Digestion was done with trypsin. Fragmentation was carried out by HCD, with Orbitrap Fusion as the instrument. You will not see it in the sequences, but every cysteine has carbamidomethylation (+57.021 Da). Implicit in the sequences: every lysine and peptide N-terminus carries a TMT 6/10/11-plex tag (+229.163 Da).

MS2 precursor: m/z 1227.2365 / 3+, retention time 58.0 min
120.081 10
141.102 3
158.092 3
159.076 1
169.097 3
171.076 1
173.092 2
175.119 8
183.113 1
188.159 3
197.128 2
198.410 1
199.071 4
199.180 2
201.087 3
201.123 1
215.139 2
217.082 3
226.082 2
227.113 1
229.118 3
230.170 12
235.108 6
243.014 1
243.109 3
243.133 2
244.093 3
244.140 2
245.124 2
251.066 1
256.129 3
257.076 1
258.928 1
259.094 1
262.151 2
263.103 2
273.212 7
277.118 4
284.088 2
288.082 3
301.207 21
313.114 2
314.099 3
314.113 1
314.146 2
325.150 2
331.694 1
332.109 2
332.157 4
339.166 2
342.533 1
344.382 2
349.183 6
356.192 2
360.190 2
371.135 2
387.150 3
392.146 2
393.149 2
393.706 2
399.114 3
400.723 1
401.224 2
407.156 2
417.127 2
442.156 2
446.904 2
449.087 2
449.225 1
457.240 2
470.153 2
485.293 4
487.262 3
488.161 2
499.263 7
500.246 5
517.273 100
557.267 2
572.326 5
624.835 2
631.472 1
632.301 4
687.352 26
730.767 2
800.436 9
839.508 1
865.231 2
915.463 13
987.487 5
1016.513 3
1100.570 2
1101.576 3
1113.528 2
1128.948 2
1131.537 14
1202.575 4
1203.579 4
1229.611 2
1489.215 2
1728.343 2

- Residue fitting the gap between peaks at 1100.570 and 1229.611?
  The residue mass of glutamate (E) is 129.043, which matches the gap of 129.041.

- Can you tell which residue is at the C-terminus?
  The residue is arginine (R).

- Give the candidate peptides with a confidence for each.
  APSSDLDTDAEGDDFELLDQSELNQLDPASSR (99%)

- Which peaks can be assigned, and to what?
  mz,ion
175.119,y1
262.151,y2
349.183,y3
517.273,y5
632.301,y6
987.487,y9
1100.570,y10
1229.611,y11
301.207,b1
485.293,b3
572.326,b4
687.352,b5
800.436,b6
915.463,b7
1016.513,b8
1131.537,b9
1202.575,b10
158.092,y1-NH3
244.140,y2-H2O
245.124,y2-NH3
332.157,y3-NH3
499.263,y5-H2O
500.246,y5-NH3
1113.528,b9-H2O
273.212,a1
141.102,int. PA-CO
159.076,int. AS
169.097,int. PA
173.092,int. AE-CO
199.071,int. DT-H2O
201.087,int. AE
201.123,int. DL-CO
215.139,int. EL-CO
217.082,int. DT
229.118,int. DL
235.108,int. DF-CO
243.109,int. NQ
243.133,int. EL
244.093,int. DQ
256.129,int. PAS
263.103,int. DF
277.118,int. FE
288.082,int. GDD
314.099,int. DTD-H2O
332.109,int. DTD
356.192,int. LNQ
387.150,int. PSSD
392.146,int. DFE
417.127,int. EGDD
120.081,imm F
230.170,whole tag
1101.576,y10 isotope
1203.579,b10 isotope

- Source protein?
  Fam134c protein (Retreg3, B2GV94), residues 433 to 464.

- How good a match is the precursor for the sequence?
  Theoretical m/z 1227.2359; mass error +0.5 ppm.